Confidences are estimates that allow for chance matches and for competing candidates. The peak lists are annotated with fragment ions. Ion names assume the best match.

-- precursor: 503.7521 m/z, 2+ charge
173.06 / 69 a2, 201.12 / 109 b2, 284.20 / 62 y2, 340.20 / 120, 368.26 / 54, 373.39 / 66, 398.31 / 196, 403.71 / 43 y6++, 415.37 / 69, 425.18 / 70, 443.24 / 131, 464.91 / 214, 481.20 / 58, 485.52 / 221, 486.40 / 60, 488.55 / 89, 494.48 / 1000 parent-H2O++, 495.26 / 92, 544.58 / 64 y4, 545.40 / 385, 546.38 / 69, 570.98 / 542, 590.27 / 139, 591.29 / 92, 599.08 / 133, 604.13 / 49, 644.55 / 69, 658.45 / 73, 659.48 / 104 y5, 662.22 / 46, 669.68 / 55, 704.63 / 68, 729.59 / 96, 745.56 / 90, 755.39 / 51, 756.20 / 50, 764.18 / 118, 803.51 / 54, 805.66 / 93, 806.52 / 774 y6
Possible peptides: {"AEFDFIEK(+8.01)": "high"}
Formula: C41[13C]6H67N7[15N]2O15
Calculated monoisotopic mass: 1005.4899 Da
Error: -0.2 ppm
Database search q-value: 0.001
Source protein: GMP reductase (guaC, A6QGN9)
Taxon: Staphylococcus aureus
Precursor neutral mass: 1005.490 Da
Residues whose order the peaks leave open: A1-E2, F5-I6, E7-K8

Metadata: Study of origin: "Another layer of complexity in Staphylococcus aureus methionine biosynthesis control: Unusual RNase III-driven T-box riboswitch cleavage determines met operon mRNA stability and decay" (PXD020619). The biological material was derived from Staphylococcus aureus subsp. aureus str. Newman. Conditions of this sample: strain: Newman; material: cells; medium: chemically defined medium without methionine; treatment: methionine addition after methionine deprivation; dose: 10 mM methionine. Digestion was done with trypsin. MS2 resolution: low (0.5 m/z tolerance).